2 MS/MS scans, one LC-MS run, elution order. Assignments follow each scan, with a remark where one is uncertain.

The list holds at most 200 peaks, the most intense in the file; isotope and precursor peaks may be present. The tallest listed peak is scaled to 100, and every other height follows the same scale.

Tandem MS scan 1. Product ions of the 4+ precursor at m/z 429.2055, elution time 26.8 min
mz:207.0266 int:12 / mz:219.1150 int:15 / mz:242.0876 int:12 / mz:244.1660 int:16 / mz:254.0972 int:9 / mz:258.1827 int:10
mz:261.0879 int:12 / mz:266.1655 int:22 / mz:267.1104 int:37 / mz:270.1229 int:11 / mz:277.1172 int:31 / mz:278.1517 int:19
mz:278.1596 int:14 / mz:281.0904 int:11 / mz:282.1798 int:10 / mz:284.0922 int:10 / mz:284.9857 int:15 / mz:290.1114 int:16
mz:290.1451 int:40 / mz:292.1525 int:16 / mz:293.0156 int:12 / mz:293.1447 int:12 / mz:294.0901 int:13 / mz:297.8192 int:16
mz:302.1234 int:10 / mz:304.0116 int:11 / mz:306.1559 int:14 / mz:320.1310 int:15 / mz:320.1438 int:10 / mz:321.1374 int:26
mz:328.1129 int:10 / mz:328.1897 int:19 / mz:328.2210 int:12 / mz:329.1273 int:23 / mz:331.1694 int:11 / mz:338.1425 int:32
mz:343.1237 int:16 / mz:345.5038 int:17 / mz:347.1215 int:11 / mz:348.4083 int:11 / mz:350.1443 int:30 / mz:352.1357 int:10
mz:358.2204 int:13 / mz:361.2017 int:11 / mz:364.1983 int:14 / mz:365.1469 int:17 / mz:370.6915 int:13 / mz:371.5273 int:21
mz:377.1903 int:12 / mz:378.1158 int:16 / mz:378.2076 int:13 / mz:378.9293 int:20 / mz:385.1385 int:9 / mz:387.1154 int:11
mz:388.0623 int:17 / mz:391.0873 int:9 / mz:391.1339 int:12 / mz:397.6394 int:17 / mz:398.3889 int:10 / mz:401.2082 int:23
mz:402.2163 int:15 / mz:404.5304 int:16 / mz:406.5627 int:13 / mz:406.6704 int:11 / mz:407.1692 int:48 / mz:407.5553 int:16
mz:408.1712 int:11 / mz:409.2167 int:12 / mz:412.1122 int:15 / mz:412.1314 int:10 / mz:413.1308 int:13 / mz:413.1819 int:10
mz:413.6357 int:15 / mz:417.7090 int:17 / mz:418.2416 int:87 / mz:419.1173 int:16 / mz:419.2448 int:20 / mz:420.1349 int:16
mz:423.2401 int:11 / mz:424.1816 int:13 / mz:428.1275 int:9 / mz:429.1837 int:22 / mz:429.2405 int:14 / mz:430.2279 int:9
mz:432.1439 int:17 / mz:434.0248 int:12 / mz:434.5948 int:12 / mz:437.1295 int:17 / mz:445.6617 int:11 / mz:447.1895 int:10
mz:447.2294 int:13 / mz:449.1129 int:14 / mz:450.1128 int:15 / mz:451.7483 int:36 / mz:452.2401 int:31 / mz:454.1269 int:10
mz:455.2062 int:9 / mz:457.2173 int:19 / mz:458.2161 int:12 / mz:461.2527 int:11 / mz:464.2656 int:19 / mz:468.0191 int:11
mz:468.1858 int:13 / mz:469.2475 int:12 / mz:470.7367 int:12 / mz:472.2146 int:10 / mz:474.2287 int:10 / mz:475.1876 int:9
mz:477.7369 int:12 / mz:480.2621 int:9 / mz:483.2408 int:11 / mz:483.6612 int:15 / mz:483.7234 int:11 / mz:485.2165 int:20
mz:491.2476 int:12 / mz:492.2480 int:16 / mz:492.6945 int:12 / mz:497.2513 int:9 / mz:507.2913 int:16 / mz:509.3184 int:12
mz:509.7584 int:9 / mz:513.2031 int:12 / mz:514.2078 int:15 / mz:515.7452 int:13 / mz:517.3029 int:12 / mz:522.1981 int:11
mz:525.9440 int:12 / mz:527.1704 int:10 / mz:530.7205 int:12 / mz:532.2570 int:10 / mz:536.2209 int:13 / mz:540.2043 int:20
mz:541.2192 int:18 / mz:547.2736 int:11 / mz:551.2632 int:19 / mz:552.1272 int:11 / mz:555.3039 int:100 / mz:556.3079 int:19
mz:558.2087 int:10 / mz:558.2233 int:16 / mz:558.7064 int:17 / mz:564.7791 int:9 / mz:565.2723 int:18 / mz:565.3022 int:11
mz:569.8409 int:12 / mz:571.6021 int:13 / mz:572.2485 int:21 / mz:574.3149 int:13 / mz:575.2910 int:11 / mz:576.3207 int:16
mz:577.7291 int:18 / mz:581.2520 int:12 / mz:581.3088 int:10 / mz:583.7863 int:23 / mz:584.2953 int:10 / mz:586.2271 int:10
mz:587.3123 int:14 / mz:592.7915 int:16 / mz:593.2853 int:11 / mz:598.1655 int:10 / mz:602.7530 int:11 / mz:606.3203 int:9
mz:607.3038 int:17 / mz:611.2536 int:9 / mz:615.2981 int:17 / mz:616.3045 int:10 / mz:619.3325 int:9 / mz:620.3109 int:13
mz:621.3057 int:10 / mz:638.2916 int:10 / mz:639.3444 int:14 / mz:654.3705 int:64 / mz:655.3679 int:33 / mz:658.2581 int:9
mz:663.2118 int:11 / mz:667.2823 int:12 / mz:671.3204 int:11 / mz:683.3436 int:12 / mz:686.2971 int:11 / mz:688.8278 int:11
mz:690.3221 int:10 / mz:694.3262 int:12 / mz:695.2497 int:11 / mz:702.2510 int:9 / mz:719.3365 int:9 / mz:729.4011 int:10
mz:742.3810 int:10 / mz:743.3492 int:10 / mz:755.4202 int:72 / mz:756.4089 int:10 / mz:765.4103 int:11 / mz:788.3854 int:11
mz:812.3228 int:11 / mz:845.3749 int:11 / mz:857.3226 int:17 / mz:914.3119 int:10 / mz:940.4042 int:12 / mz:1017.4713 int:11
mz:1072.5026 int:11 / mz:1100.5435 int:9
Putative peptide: HEAFET[Dehydrated]DFTVHKDR (40%); or HEAFETD[Dehydrated]FTVHKDR (25%); or HEAFE[Dehydrated]TDFTVHKDR (25%)
The fragments leave the site open.
Measured neutral mass: 1712.793 Da
What each peak is (top candidate): 290.1451 = y2, 418.2416 = y3, 555.3039 = y4, 278.1517 = y4²⁺, 654.3705 = y5, 755.4202 = y6, 378.2076 = y6²⁺, 451.7483 = y7²⁺, 1100.5435 = y9, 615.2981 = y10²⁺, 688.8278 = y11²⁺, 483.2408 = y12³⁺, 267.1104 = b2, 338.1425 = b3, 485.2165 = b4, 812.3228 = b7, 406.6704 = b7²⁺, 530.7205 = b9²⁺, 401.2082 = y3-NH3, 320.1310 = b3-H2O, 457.2173 = a4, 328.1129 = internal-ET[Dehydrated]D, 447.1895 = internal-T[Dehydrated]DFT, 419.2448 = y3+i, 458.2161 = a4+i, 556.3079 = y4+i, 655.3679 = y5+i

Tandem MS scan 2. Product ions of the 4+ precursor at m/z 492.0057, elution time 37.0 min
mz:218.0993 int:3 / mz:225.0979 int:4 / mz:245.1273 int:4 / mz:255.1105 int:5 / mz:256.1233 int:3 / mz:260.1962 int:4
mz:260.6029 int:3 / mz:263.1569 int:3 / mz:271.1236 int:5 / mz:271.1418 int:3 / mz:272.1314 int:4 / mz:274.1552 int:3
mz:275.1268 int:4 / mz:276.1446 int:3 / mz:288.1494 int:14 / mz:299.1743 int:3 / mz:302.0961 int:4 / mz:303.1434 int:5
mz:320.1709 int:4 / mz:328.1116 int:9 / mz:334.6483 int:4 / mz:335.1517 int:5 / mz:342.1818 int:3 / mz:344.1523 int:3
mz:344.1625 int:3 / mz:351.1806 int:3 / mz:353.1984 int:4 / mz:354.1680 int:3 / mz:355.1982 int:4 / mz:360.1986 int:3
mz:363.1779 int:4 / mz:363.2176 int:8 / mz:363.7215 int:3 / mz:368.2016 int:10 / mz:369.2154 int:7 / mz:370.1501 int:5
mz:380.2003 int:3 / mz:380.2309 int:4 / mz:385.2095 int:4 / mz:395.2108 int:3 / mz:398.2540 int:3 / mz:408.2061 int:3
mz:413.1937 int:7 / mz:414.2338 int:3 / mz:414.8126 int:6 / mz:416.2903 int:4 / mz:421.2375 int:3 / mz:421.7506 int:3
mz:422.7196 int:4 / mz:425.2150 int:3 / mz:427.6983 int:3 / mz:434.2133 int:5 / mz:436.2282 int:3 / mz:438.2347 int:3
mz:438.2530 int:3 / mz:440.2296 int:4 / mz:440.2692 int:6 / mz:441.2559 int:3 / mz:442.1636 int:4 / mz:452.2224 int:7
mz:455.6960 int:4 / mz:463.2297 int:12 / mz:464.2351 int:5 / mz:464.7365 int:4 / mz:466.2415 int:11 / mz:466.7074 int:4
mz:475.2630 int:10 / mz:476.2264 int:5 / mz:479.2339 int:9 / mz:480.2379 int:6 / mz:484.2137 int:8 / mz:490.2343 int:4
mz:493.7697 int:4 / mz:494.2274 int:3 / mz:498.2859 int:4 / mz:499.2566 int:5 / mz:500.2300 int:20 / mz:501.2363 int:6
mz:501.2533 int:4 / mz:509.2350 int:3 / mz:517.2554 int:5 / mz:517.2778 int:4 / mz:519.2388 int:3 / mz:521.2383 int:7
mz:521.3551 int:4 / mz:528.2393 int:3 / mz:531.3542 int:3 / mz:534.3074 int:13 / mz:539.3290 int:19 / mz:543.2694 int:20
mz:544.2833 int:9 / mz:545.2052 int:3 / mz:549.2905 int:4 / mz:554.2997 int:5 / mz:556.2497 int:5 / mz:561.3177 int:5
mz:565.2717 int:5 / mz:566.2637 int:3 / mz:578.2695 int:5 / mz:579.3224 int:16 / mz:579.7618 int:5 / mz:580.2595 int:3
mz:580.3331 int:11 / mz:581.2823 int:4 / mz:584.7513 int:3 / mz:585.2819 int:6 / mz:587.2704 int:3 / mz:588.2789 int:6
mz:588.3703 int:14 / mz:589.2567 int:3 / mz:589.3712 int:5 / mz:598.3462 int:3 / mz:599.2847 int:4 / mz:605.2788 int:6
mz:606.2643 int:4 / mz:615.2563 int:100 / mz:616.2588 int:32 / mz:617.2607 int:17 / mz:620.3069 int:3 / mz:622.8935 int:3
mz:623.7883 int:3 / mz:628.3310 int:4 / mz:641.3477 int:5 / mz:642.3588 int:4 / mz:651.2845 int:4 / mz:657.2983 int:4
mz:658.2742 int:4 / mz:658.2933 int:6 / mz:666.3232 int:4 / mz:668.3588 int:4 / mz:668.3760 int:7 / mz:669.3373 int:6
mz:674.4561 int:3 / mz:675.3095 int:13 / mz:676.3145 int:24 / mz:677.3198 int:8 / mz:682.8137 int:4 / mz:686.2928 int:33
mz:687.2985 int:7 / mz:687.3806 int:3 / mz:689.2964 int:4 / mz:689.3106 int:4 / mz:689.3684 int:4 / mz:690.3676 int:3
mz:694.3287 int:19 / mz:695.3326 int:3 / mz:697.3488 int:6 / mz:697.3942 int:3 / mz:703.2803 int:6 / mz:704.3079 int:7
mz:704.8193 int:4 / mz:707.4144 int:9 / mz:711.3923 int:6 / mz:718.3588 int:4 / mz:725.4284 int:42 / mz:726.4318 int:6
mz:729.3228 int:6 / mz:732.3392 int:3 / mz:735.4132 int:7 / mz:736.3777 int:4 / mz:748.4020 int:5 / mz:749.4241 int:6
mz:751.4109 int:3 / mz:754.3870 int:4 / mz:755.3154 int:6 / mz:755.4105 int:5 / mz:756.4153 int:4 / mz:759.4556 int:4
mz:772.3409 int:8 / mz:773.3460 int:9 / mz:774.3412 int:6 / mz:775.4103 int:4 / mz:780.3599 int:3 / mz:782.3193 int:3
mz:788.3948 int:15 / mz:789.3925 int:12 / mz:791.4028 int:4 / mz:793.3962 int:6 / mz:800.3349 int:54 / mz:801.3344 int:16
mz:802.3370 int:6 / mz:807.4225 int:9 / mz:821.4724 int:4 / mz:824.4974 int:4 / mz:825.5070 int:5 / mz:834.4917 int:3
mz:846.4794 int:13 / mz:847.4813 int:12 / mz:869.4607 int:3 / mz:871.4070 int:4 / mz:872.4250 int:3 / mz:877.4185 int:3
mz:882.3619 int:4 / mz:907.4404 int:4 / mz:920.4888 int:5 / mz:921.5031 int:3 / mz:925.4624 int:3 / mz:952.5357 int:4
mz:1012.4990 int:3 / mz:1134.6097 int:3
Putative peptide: MRPDDANVAGNVHGGTILK (90%)
Calculated monoisotopic mass: 1963.9898 Da | Share of listed intensity explained: 34% | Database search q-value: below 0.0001 | Measured neutral mass: 1963.994 Da
What each peak is: 260.1962 = y2, 531.3542 = y5, 588.3703 = y6, 725.4284 = y7, 363.2176 = y7²⁺, 824.4974 = y8, 498.2859 = y10²⁺, 288.1494 = b2, 500.2300 = b4, 615.2563 = b5, 686.2928 = b6, 800.3349 = b7, 689.3106 = b13²⁺, 707.4144 = y7-H2O, 271.1236 = b2-NH3, 334.6483 = b6-H2O²⁺, 782.3193 = b7-H2O, 658.2933 = a6, 772.3409 = a7, 271.1418 = internal-GNV, 302.0961 = internal-DDA, 328.1116 = internal-PDD, 484.2137 = internal-RPDD, 363.7215 = y7²⁺+i, 501.2363 = b4+i, 589.3712 = y6+i, 616.2588 = b5+i, 617.2607 = b5+2i, 687.2985 = b6+i, 726.4318 = y7+i, 801.3344 = b7+i, 802.3370 = b7+2i

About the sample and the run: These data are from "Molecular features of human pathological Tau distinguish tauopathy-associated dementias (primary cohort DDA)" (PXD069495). The sample was sourced from Homo sapiens. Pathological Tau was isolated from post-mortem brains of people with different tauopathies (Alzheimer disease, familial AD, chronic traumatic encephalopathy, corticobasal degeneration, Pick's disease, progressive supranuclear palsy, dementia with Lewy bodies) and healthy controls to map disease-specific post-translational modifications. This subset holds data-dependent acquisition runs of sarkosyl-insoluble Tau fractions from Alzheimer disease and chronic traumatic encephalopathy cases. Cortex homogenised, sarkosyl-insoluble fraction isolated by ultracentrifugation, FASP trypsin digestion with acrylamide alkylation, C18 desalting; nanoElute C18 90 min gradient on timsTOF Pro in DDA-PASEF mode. Conditions of this sample: material: cerebral cortex; clinical group: chronic traumatic encephalopathy; extract: sarkosyl-insoluble fraction. Cleavage enzyme: trypsin. Acquisition instrument: timsTOF Pro.